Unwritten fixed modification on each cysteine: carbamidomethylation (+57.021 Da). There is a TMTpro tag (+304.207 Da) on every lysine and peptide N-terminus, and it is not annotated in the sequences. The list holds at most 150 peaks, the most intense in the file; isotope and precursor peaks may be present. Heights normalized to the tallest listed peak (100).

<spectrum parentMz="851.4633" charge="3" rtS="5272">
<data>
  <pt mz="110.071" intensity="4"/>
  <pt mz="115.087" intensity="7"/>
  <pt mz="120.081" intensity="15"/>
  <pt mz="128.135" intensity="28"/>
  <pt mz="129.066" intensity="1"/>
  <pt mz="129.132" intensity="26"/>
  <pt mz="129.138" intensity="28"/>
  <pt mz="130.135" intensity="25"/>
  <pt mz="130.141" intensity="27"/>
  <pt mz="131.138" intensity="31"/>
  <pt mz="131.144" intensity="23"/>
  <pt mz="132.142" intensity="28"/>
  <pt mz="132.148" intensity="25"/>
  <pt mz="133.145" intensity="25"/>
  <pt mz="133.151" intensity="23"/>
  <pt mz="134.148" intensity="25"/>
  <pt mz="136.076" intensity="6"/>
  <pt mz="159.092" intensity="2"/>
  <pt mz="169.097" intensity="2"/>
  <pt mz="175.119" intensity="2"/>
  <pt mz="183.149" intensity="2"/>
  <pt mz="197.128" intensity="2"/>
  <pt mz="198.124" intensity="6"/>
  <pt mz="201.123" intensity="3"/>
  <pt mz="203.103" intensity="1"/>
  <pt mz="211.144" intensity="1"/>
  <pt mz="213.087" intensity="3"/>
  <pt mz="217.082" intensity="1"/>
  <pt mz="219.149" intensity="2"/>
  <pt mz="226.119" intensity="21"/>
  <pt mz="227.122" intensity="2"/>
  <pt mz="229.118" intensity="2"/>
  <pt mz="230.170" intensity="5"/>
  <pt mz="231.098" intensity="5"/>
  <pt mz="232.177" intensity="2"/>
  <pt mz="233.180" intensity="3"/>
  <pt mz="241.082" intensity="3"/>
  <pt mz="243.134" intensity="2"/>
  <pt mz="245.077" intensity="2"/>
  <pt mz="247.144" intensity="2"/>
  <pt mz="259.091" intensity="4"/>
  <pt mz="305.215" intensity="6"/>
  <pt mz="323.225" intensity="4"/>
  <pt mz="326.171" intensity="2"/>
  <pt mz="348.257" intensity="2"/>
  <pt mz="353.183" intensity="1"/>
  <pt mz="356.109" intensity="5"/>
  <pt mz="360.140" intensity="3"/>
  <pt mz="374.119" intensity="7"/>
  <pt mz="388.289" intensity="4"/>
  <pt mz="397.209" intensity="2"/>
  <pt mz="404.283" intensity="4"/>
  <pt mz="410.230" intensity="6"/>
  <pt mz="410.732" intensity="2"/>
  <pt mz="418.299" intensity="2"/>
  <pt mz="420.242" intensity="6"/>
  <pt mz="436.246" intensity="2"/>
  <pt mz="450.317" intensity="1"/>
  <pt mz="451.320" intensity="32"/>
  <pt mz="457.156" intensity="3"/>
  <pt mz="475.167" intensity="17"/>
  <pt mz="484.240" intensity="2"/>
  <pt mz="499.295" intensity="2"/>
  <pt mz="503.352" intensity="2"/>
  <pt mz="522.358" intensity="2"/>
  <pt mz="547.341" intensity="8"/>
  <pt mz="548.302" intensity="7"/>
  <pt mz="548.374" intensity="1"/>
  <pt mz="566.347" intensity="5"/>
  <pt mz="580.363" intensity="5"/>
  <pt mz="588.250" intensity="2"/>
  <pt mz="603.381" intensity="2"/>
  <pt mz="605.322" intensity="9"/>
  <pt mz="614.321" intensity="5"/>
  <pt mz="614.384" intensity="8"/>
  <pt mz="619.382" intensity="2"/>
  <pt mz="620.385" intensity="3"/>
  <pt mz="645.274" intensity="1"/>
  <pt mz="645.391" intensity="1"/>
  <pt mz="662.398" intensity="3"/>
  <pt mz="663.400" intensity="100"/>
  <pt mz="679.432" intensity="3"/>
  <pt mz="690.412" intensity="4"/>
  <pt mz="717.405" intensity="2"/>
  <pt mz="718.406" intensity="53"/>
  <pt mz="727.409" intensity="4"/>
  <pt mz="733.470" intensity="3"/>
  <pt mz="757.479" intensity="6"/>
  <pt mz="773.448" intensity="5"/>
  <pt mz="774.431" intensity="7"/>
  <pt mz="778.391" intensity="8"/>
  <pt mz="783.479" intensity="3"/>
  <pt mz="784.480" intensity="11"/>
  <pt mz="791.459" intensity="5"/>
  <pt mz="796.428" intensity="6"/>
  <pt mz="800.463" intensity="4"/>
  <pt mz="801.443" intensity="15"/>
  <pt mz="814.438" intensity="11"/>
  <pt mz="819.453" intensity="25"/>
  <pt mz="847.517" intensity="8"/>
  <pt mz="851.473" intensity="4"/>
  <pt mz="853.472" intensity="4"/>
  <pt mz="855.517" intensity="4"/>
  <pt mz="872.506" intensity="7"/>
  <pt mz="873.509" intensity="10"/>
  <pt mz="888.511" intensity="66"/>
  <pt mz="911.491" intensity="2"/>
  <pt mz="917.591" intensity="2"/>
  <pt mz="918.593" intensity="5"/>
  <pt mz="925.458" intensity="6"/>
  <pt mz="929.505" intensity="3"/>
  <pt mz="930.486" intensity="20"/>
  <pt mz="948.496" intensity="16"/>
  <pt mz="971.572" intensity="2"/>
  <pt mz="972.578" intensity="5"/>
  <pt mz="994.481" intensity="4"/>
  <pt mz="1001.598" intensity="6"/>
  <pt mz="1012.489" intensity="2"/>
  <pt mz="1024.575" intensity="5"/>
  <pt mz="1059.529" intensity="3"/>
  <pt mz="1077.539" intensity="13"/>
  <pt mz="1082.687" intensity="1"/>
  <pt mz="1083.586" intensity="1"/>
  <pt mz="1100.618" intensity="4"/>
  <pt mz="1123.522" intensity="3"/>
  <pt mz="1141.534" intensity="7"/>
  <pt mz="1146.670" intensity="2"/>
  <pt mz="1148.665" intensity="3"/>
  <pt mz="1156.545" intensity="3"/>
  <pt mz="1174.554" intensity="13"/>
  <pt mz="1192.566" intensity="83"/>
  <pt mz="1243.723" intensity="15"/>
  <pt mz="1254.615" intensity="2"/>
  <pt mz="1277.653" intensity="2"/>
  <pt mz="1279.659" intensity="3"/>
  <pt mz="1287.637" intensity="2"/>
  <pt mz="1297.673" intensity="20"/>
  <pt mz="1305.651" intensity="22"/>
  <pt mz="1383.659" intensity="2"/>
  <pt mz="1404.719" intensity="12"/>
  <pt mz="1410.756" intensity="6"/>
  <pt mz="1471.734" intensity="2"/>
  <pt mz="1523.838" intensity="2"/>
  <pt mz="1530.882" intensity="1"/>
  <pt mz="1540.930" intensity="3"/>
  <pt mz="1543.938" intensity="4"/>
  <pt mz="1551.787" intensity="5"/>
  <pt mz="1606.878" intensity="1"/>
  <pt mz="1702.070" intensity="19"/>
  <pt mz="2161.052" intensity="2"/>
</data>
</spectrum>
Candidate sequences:
#1 DQGLTEEDIVFLPQPDK (near certain)
PTMs: only the fixed ones; Chemical formula: C102[13C]14H184N22[15N]4O37; Calculated monoisotopic mass: 2551.3667 Da; Error: +0.5 ppm; Cleavages seen: 16 of 16; Observed mass: 2551.368 Da; Residues whose order the peaks leave open: none
Fragment ions: F immonium = 120.081, reporter ion = 128.135, reporter ion = 129.132, reporter ion = 129.138, reporter ion = 130.135, reporter ion = 130.141, reporter ion = 131.138, reporter ion = 131.144, reporter ion = 132.142, reporter ion = 132.148, reporter ion = 133.145, reporter ion = 133.151, reporter ion = 134.148, LP-28 internal = 183.149, PQ-28 internal = 198.124, DI-28 internal = 201.123, TE-28 internal = 203.103, LP internal = 211.144, PD internal = 213.087, ED-28 internal = 217.082, VF-28 internal = 219.149, PQ internal = 226.119, PQ internal+i = 227.122, DI internal = 229.118, TE internal = 231.098, EE-18 internal = 241.082, ED internal = 245.077, VF internal = 247.144, EE internal = 259.091, cleaved tag = 305.215, EED-18 internal = 356.109, TEE internal = 360.140, EED internal = 374.119, b1 = 420.242, y5-17^2 = 436.246, y1 = 451.320, TEED internal = 475.167, b2 = 548.302, y2 = 566.347, b3 = 605.322, y3-18 = 645.391, y3 = 663.400, a4 = 690.412, b4 = 718.406, y4-18 = 773.448, y4-17 = 774.431, y4 = 791.459, b5-18 = 801.443, b5 = 819.453, y5 = 888.511, b6-18 = 930.486, b6 = 948.496, y6 = 1001.598, b7-18 = 1059.529, b7 = 1077.539, y7 = 1148.665, b8-18 = 1174.554, b8 = 1192.566, a9 = 1277.653, b9-18 = 1287.637, b9 = 1305.651, b10 = 1404.719, b11 = 1551.787

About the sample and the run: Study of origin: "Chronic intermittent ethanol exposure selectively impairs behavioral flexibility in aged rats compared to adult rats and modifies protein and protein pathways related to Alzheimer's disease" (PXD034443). The specimen is from Rattus norvegicus. The sample: material: hippocampus; time: aged (70 weeks old at start); tmt mix: ethanol gavage and water gavage rats; fraction: 18. The enzyme used for digestion was trypsin. The instrument used was Q Exactive HF.